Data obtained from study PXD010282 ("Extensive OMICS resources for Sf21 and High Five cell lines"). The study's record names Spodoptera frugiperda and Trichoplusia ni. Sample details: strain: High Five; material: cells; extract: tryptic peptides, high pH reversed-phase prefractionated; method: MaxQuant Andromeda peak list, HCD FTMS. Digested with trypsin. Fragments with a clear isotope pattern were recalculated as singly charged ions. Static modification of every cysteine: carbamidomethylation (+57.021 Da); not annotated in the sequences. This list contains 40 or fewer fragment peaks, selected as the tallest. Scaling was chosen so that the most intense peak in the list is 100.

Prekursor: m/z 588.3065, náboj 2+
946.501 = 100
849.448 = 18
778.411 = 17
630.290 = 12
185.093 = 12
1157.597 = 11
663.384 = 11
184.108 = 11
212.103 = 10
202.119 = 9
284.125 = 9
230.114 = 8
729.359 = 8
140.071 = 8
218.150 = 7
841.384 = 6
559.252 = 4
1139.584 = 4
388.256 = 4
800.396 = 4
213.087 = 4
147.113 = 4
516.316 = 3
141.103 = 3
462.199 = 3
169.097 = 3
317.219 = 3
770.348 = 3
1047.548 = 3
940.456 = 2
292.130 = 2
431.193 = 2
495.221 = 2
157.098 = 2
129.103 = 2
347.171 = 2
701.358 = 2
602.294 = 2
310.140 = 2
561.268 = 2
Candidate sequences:
* QTPADFQAVAK, probability 0.99
Modifications: none; Theoretical neutral mass: 1174.5982 Da; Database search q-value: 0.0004; Stretches of unproven order: none
Explained peaks: y1-H2O 129.103; int. PA-CO 141.103; y1 147.113; int. PA 169.097; a2 202.119; b2-H2O 212.103; b2-NH3 213.087; y2 218.150; b2 230.114; int. PAD 284.125; b3-NH3 310.140; y3 317.219; int. FQA 347.171; y4 388.256; int. PADF 431.193; int. ADFQ 462.199; b5-H2O 495.221; y5 516.316; int. PADFQ 559.252; int. PADFQA 630.290; y6 663.384; b7-H2O 770.348; y7 778.411; b8-H2O 841.384; y8 849.448; b9-H2O 940.456; y9 946.501; y10 1047.548